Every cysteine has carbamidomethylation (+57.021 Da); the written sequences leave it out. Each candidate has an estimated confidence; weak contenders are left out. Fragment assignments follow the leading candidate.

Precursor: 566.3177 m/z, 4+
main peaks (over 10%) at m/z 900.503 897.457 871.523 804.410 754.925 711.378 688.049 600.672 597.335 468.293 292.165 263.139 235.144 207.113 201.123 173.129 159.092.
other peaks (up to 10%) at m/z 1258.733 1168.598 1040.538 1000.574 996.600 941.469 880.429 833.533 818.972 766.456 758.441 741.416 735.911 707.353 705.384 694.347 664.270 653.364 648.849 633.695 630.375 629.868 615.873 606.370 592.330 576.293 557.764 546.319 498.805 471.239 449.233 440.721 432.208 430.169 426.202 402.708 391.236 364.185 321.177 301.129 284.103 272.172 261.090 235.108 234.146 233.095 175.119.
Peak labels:
234.15,y2
321.18,y3
592.33,y6
707.35,y7
804.41,y8
402.71,y8(2+)
941.47,y9
471.24,y9(2+)
1040.54,y10
1168.60,y11
648.85,y12(2+)
754.93,y14(2+)
818.97,y15(2+)
546.32,y15(3+)
900.50,y16(2+)
600.67,y16(3+)
633.70,y17(3+)
688.05,y18(3+)
201.12,b2
364.19,b3
576.29,y11-17(2+)
173.13,a2
235.14,internal-YV-28
263.14,internal-YV
292.17,internal-YK
391.24,internal-VYK
426.20,internal-YVY
Best hit: SIYVYKVLKQVHPDTGISSK (99%)
Molecular formula: C104H168N26O30; Calculated mass: 2261.2420 Da; Backbone bonds with an ion: 14 of 19; Neutral mass: 2261.242 Da; Order not shown by the fragments: S1-I2, V7-L8, T15-I17, S19-K20

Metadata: Source species: Homo sapiens. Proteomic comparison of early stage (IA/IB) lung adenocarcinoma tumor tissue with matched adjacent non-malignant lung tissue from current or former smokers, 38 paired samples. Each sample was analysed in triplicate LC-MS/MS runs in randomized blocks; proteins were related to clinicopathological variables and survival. Experimental condition: material: lung tissue; clinical group: lung adenocarcinoma tumor; method: nanoLC-MS/MS, Q Exactive Plus, data-dependent, label-free. The data were collected using HCD fragmentation.